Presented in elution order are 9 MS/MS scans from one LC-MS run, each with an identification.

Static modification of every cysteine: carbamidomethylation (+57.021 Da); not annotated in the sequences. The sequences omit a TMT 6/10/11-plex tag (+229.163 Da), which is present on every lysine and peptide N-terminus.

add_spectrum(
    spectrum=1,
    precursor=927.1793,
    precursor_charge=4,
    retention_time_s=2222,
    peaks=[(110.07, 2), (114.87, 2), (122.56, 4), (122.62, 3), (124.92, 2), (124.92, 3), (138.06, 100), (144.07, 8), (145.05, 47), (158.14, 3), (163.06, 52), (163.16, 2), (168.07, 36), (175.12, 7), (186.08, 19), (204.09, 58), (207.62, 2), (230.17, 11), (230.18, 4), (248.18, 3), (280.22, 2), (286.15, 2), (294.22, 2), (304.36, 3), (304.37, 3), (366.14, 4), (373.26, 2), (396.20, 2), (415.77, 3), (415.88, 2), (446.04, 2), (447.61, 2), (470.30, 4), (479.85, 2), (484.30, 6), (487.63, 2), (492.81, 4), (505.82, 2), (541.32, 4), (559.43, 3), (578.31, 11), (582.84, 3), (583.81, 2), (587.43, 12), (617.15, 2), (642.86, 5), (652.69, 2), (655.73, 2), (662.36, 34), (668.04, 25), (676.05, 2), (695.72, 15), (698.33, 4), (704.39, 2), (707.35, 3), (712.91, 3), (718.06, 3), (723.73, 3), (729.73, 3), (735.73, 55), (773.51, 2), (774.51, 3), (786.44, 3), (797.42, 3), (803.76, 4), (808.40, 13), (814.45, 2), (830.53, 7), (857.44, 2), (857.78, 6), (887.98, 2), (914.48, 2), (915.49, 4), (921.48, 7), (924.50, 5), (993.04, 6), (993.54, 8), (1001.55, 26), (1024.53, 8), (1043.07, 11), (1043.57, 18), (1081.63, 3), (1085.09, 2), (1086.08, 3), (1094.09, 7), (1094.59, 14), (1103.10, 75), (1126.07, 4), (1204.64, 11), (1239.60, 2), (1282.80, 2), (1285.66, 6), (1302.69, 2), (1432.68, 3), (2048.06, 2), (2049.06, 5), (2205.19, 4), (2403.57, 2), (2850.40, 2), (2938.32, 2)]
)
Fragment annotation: 175.12 y1 +R, 578.31 y4 +FQQ, 707.35 y5 +E, 808.40 y6 +T, 921.48 y7 +I, 587.43 b1 +K, 294.22 b1++, 773.51 b2 +W, 830.53 b3 +G, 415.77 b3++, 484.30 b4++ +H, 1081.63 b5 +N, 541.32 b5++, 712.91 b8++ +ITE, 786.44 b9++ +F, 286.15 y2-NH3, 704.39 b8-NH3++, 559.43 a1, 138.06 HexNAc fragment oxonium, 144.07 HexNAc fragment oxonium, 168.07 HexNAc-2H2O oxonium, 186.08 HexNAc-H2O oxonium, 204.09 HexNAc oxonium, 366.14 HexHexNAc oxonium, 668.04 Y0+++, 735.73 Y1+++, 857.44 Y3+++, 1001.55 Y0++, 1103.10 Y1++, 1204.64 Y2++, 1285.66 Y3++, 2205.19 Y1, 110.07 immonium H, 230.17 whole tag, 774.51 b2 iso1, 857.78 Y3+++ iso1
Interpretation: KWGHN(HexNAc2Hex8)ITEFQQR selected as M+1
Reliability: fairly high
Residues the ladder does not order: none

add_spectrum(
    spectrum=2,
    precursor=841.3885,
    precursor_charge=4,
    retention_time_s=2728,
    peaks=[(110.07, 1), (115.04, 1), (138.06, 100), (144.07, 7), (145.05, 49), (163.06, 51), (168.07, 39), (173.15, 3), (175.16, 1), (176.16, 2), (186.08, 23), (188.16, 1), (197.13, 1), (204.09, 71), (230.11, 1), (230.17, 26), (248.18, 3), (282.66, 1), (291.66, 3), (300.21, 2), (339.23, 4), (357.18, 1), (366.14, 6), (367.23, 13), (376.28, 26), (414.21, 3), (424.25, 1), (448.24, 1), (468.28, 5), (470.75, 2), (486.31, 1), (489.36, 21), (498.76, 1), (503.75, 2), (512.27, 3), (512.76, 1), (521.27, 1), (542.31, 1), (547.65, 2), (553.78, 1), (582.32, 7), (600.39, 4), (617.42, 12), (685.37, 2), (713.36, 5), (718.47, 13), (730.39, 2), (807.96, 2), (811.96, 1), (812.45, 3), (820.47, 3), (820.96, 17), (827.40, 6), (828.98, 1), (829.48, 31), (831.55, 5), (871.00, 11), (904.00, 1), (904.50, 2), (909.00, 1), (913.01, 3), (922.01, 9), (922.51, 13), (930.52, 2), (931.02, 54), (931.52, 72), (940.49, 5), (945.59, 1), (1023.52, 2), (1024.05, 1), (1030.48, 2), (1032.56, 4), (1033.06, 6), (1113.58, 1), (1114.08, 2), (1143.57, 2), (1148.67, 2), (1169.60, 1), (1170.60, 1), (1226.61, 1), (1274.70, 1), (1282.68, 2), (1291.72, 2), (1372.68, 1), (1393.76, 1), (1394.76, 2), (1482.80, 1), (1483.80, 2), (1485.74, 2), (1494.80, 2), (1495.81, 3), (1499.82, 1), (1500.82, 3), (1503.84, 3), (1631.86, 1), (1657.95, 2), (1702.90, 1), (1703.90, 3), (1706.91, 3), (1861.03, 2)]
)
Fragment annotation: 376.28 y1 +K, 489.36 y2 +L, 617.42 y3 +Q, 718.47 y4 +T, 831.55 y5 +L, 945.59 y6 +N, 1291.72 y9 +TNM, 367.23 b1 +H, 468.28 b2 +T, 582.32 b3 +N, 291.66 b3++, 713.36 b4 +M, 357.18 b4++, 827.40 b5 +N, 414.21 b5++, 940.49 b6 +L, 470.75 b6++, 521.27 b7++ +T, 1169.60 b8 +Q, 1282.68 b9 +L, 600.39 y3-NH3, 1274.70 y9-NH3, 282.66 b3-H2O++, 1023.52 b7-H2O, 512.27 b7-H2O++, 512.76 b7-NH3++, 339.23 a1, 685.37 a4, 138.06 HexNAc fragment oxonium, 144.07 HexNAc fragment oxonium, 168.07 HexNAc-2H2O oxonium, 186.08 HexNAc-H2O oxonium, 204.09 HexNAc oxonium, 366.14 HexHexNAc oxonium, 829.48 Y0++, 931.02 Y1++, 1032.56 Y2++, 1113.58 Y3++, 1657.95 Y0, 1861.03 Y1, 230.11 internal TQ, 110.07 immonium H, 230.17 whole tag, 931.52 Y1++ iso1, 1033.06 Y2++ iso1, 1114.08 Y3++ iso1, 1170.60 b8 iso1
Interpretation: HTNMN(HexNAc2Hex8)LTQLK selected as M+2
Reliability: fairly high
Residues the ladder does not order: none

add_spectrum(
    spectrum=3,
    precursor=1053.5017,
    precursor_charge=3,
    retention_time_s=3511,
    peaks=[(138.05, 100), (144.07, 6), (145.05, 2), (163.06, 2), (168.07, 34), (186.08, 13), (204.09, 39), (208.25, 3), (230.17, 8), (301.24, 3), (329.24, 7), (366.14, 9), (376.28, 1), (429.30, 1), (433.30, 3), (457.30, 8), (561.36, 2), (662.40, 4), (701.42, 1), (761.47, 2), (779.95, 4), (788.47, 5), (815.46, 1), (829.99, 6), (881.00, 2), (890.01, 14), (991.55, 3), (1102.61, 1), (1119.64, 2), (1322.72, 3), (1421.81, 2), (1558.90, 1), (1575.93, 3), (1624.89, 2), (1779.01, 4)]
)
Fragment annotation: 376.28 y1 +K, 433.30 y2 +G, 561.36 y3 +Q, 662.40 y4 +T, 761.47 y5 +V, 1119.64 y8 +PFN, 329.24 b1 +V, 457.30 b2 +Q, 701.42 b4 +PF, 815.46 b5 +N, 1102.61 y8-NH3, 301.24 a1, 429.30 a2, 138.05 HexNAc fragment oxonium, 144.07 HexNAc fragment oxonium, 168.07 HexNAc-2H2O oxonium, 186.08 HexNAc-H2O oxonium, 204.09 HexNAc oxonium, 366.14 HexHexNAc oxonium, 788.47 Y0++, 890.01 Y1++, 991.55 Y2++, 1575.93 Y0, 1779.01 Y1, 230.17 whole tag
Interpretation: VQPFN(HexNAc3Hex6)VTQGK selected as M+1
Reliability: fairly high
Residues the ladder does not order: P3-F4

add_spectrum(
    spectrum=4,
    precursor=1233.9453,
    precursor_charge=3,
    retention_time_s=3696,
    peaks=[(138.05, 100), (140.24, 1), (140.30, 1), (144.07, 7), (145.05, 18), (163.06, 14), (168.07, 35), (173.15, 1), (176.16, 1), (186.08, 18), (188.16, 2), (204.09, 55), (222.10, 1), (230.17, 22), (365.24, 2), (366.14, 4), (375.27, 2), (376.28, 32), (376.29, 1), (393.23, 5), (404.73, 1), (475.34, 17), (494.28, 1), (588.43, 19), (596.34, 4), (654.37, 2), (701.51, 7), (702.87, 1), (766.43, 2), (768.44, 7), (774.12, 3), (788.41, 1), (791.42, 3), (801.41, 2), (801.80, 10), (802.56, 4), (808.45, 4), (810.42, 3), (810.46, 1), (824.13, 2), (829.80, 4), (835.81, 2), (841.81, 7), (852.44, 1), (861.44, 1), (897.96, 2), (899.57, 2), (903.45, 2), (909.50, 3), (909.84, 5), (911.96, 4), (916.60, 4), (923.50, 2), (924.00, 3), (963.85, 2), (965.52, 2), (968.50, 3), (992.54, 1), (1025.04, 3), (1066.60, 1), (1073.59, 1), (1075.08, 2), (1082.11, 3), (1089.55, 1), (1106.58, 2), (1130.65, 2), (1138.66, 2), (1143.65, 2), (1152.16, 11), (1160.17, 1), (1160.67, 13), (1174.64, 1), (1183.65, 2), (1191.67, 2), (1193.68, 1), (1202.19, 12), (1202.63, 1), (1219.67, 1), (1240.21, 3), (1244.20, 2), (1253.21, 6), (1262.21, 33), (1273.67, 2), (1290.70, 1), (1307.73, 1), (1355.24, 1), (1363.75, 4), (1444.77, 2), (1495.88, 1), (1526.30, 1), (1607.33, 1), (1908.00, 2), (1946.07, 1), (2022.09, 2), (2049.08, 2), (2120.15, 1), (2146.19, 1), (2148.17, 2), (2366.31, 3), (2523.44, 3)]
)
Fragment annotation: 376.28 y1 +K, 475.34 y2 +V, 588.43 y3 +L, 701.51 y4 +I, 802.56 y5 +T, 916.60 y6 +N, 393.23 b1 +Y, 494.28 b2 +T, 808.45 b5 +GTR, 404.73 b5++, 992.54 b7 +PS, 1106.58 b8 +N, 1219.67 b9 +L, 1290.70 b10 +A, 702.87 b11++ +N, 810.42 b13++ +NT, 923.50 b15++ +IL, 899.57 y6-NH3, 1495.88 y12-NH3, 791.42 b5-NH3, 1089.55 b8-NH3, 1202.63 b9-NH3, 1273.67 b10-NH3, 801.41 b13-H2O++, 365.24 a1, 1191.67 a9, 138.05 HexNAc fragment oxonium, 144.07 HexNAc fragment oxonium, 168.07 HexNAc-2H2O oxonium, 186.08 HexNAc-H2O oxonium, 204.09 HexNAc oxonium, 366.14 HexHexNAc oxonium, 774.12 Y0+++, 841.81 Y1+++, 909.50 Y2+++, 1160.67 Y0++, 1262.21 Y1++, 1363.75 Y2++, 1444.77 Y3++, 2523.44 Y1, 230.17 whole tag, 909.84 Y2+++ iso1, 924.00 b15++ iso1
Interpretation: YTGTRPSNLAN(HexNAc2Hex6)NTILVK selected as M+1
Reliability: fairly high
Residues the ladder does not order: G3-R5, P6-S7

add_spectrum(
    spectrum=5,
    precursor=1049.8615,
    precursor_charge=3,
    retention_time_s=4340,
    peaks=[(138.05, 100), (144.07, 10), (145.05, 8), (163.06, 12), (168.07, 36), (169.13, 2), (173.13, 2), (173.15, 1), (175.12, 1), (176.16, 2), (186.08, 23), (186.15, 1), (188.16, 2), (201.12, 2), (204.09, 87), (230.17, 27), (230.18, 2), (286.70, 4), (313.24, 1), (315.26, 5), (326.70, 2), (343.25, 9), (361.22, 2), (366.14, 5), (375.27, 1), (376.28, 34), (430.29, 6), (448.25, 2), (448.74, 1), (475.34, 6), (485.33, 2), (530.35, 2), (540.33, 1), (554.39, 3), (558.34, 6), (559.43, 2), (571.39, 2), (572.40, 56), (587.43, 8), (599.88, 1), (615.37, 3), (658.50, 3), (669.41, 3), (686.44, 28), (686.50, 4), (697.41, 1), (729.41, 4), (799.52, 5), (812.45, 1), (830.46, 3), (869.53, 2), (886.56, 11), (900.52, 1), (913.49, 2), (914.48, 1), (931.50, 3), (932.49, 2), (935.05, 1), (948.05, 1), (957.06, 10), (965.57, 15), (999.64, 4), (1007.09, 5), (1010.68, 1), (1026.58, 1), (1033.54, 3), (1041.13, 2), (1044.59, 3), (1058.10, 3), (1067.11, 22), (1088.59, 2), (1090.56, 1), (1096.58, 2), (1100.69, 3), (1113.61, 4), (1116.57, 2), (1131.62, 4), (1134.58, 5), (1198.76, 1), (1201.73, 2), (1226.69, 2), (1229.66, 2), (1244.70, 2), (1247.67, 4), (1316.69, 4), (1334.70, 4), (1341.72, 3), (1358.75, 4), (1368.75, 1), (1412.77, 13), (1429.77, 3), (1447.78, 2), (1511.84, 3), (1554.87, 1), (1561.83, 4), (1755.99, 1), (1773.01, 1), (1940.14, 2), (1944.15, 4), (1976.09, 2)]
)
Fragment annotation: 376.28 y1 +K, 475.34 y2 +V, 572.40 y3 +P, 286.70 y3++, 686.44 y4 +N, 799.52 y5 +I, 886.56 y6 +S, 999.64 y7 +L, 1100.69 y8 +T, 1201.73 y9 +T, 343.25 b1 +L, 430.29 b2 +S, 558.34 b3 +Q, 615.37 b4 +G, 729.41 b5 +N, 830.46 b6 +T, 931.50 b7 +T, 1044.59 b8 +L, 1131.62 b9 +S, 1244.70 b10 +I, 1358.75 b11 +N, 1554.87 b13 +PV, 554.39 y3-H2O, 669.41 y4-NH3, 869.53 y6-NH3, 540.33 b3-H2O, 812.45 b6-H2O, 913.49 b7-H2O, 914.48 b7-NH3, 1026.58 b8-H2O, 1113.61 b9-H2O, 1226.69 b10-H2O, 1341.72 b11-NH3, 315.26 a1, 530.35 a3, 138.05 HexNAc fragment oxonium, 144.07 HexNAc fragment oxonium, 168.07 HexNAc-2H2O oxonium, 186.08 HexNAc-H2O oxonium, 204.09 HexNAc oxonium, 366.14 HexHexNAc oxonium, 965.57 Y0++, 1067.11 Y1++, 173.13 internal LS-CO, 201.12 internal LS, 230.17 whole tag
Interpretation: LSQGN(HexNAc2Hex5)TTLSINPVK selected as M+1
Reliability: fairly high
Residues the ladder does not order: none

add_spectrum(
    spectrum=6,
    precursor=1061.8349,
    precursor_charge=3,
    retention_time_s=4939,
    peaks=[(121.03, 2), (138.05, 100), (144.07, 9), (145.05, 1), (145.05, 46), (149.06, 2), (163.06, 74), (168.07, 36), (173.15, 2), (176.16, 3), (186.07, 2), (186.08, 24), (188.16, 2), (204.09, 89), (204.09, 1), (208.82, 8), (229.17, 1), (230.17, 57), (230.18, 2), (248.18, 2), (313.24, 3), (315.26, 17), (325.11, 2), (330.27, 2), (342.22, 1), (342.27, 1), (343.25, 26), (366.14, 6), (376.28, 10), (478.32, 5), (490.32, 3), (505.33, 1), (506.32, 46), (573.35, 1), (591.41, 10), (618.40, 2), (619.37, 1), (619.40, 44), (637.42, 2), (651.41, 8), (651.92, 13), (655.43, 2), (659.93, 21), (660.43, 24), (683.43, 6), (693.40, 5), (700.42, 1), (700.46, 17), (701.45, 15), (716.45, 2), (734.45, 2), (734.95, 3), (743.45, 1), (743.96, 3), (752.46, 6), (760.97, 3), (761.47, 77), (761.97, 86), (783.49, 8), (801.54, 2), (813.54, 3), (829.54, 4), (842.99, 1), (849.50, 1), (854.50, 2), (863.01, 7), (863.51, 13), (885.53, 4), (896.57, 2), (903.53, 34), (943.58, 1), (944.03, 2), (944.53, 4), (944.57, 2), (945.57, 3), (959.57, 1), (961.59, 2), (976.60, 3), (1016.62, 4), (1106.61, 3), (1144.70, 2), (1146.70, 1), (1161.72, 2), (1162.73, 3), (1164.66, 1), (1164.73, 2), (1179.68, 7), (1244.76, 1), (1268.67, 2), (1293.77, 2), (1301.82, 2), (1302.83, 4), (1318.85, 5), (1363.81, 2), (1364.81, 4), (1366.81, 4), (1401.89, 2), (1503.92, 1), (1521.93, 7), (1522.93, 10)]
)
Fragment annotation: 376.28 y1 +K, 490.32 y2 +N, 700.46 y4 +PL, 813.54 y5 +I, 976.60 y6 +Y, 343.25 b1 +I, 506.32 b2 +Y, 619.40 b3 +I, 716.45 b4 +P, 829.54 b5 +L, 943.58 b6 +N, 683.43 y4-NH3, 342.22 y4-NH3++, 959.57 y6-NH3, 315.26 a1, 478.32 a2, 591.41 a3, 801.54 a5, 138.05 HexNAc fragment oxonium, 144.07 HexNAc fragment oxonium, 168.07 HexNAc-2H2O oxonium, 186.08 HexNAc-H2O oxonium, 204.09 HexNAc oxonium, 366.14 HexHexNAc oxonium, 659.93 Y0++, 761.47 Y1++, 863.01 Y2++, 944.03 Y3++, 1318.85 Y0, 1521.93 Y1, 230.17 whole tag, 660.43 Y0++ iso1, 761.97 Y1++ iso1, 863.51 Y2++ iso1, 944.53 Y3++ iso1, 1522.93 Y1 iso1
Interpretation: IYIPLN(HexNAc2Hex9)K
Reliability: fairly high
Residues the ladder does not order: none

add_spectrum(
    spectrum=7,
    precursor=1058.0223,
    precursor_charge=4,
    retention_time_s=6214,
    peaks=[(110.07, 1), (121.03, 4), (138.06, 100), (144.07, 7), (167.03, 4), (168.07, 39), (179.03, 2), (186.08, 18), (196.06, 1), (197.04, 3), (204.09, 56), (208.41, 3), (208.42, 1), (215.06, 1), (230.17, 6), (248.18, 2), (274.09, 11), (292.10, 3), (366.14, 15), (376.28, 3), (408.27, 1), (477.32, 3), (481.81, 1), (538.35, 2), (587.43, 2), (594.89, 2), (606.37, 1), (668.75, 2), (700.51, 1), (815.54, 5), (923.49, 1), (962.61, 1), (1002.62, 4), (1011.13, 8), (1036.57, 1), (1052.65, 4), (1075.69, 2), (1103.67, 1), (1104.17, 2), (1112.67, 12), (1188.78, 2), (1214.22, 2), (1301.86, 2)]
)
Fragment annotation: 376.28 y1 +K, 477.32 y2 +T, 606.37 y3 +E, 587.43 b1 +K, 700.51 b2 +L, 815.54 b3 +D, 408.27 b3++, 962.61 b4 +F, 481.81 b4++, 1075.69 b5 +I, 538.35 b5++, 1188.78 b6 +I, 594.89 b6++, 1301.86 b7 +L, 138.06 HexNAc fragment oxonium, 144.07 HexNAc fragment oxonium, 168.07 HexNAc-2H2O oxonium, 186.08 HexNAc-H2O oxonium, 204.09 HexNAc oxonium, 274.09 NeuAc-H2O oxonium, 292.10 NeuAc oxonium, 366.14 HexHexNAc oxonium, 1011.13 Y0++, 1112.67 Y1++, 1214.22 Y2++, 230.17 whole tag
Interpretation: KLDFIILNETK plus an N-glycan near 2206 Da; its composition is open, taking the precursor as the M+2 isotope peak
Reliability: fairly high

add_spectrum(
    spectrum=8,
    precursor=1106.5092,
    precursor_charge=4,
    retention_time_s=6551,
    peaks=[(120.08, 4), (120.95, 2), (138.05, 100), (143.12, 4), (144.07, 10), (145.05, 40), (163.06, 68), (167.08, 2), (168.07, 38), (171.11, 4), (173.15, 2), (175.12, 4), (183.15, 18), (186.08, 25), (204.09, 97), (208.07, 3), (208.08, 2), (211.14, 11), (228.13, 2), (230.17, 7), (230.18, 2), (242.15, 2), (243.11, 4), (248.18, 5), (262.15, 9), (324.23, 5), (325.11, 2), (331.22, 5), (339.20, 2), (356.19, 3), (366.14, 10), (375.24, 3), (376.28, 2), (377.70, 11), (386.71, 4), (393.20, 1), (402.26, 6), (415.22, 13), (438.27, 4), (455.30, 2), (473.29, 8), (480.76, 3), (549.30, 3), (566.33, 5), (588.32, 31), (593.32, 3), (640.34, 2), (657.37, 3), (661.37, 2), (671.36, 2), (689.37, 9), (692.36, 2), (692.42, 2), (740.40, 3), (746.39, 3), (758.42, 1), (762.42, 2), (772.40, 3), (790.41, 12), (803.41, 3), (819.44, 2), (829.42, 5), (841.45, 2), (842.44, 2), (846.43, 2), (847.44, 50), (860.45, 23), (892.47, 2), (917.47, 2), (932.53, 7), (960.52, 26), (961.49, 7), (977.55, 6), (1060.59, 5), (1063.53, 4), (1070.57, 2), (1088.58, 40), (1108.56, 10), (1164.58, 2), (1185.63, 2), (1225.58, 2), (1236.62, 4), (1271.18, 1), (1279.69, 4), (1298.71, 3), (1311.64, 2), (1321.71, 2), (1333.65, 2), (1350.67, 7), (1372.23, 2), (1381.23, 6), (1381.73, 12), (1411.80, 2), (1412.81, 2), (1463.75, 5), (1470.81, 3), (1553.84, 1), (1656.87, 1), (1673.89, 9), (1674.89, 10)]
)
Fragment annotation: 175.12 y1 +R, 262.15 y2 +S, 375.24 y3 +I, 657.37 y6 +PAN, 758.42 y7 +T, 1470.81 y13, 331.22 b1 +T, 402.26 b2 +A, 473.29 b3 +A, 588.32 b4 +D, 689.37 b5 +T, 790.41 b6 +T, 847.44 b7 +G, 960.52 b8 +L, 1088.58 b9 +Q, 1185.63 b10 +P, 1298.71 b11 +I, 1411.80 b12 +L, 640.34 y6-NH3, 740.40 y7-H2O, 671.36 b5-H2O, 772.40 b6-H2O, 829.42 b7-H2O, 1070.57 b9-H2O, 661.37 a5, 762.42 a6, 819.44 a7, 932.53 a8, 1060.59 a9, 138.05 HexNAc fragment oxonium, 144.07 HexNAc fragment oxonium, 168.07 HexNAc-2H2O oxonium, 186.08 HexNAc-H2O oxonium, 204.09 HexNAc oxonium, 366.14 HexHexNAc oxonium, 1279.69 Y0++, 1381.23 Y1++, 143.12 internal GL-CO, 171.11 internal GL, 183.15 internal PI-CO, 211.14 internal PI, 228.13 internal LN, 242.15 internal LQ, 243.11 internal NQ, 324.23 internal PIL, 339.20 internal LQP, 356.19 internal LNQ, 438.27 internal PILN, 566.33 internal PILNQ, 120.08 immonium F, 230.17 whole tag, 1381.73 Y1++ iso1, 1412.81 b12 iso1
Interpretation: TAADTTGLQPILNQFTPAN(HexNAc2Hex9)ISR
Reliability: fairly high
Residues the ladder does not order: N13-F15, P17-N19

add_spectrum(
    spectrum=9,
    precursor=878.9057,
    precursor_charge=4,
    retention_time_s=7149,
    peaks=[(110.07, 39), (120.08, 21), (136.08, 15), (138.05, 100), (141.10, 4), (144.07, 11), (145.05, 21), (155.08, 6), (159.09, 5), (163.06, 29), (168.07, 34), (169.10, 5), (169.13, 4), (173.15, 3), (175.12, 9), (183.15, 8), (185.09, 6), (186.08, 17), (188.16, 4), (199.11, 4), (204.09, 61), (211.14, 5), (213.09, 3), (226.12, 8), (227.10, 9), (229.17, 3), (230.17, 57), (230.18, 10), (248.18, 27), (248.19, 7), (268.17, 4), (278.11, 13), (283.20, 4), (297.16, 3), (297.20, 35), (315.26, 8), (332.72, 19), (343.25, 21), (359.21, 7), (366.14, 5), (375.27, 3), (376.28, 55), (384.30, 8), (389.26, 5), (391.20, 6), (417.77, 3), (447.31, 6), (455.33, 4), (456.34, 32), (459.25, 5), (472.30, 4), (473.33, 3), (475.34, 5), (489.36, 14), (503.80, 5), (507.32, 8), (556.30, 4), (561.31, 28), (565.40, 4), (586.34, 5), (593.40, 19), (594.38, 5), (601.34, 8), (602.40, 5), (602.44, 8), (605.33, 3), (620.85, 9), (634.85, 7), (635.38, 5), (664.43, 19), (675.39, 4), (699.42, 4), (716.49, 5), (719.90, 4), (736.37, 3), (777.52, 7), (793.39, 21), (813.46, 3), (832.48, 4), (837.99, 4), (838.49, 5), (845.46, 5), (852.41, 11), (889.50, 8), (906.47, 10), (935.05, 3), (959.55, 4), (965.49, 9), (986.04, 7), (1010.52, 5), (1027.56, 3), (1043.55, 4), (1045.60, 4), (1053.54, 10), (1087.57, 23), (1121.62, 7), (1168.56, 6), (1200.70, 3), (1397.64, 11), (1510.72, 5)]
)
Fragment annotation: 175.12 y1 +R, 965.49 y8, 343.25 b1 +L, 456.34 b2 +L, 593.40 b3 +H, 297.20 b3++, 664.43 b4 +A, 332.72 b4++, 777.52 b5 +L, 389.26 b5++, 417.77 b6++ +G, 503.80 b8++ +GD, 1121.62 b9 +D, 561.31 b9++, 634.85 b10++ +F, 719.90 b12++ +LG, 315.26 a1, 565.40 a3, 138.05 HexNAc fragment oxonium, 144.07 HexNAc fragment oxonium, 168.07 HexNAc-2H2O oxonium, 186.08 HexNAc-H2O oxonium, 204.09 HexNAc oxonium, 366.14 HexHexNAc oxonium, 986.04 Y0++, 1087.57 Y1++, 110.07 immonium H, 120.08 immonium F, 230.17 whole tag
Interpretation: LLHALGGDDFLGMLN(HexNAc2Hex7)R selected as M+1
Reliability: fairly high
Residues the ladder does not order: G7-D8, L11-G12, M13-N15

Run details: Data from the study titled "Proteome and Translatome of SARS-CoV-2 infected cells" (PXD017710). Species of origin: Homo sapiens. Human cells were infected with SARS-CoV-2 and their proteome and translatome were profiled at 2, 6, 10 and 24 hours after infection. Samples were multiplexed with TMT labelling, with a bridge channel of control sample, and the pooled multiplex was fractionated by high-pH reversed-phase chromatography. Sample conditions: run type: fraction series; material: cells; fraction: 6. Digestion enzyme: trypsin. Measured on Q Exactive HF (HCD).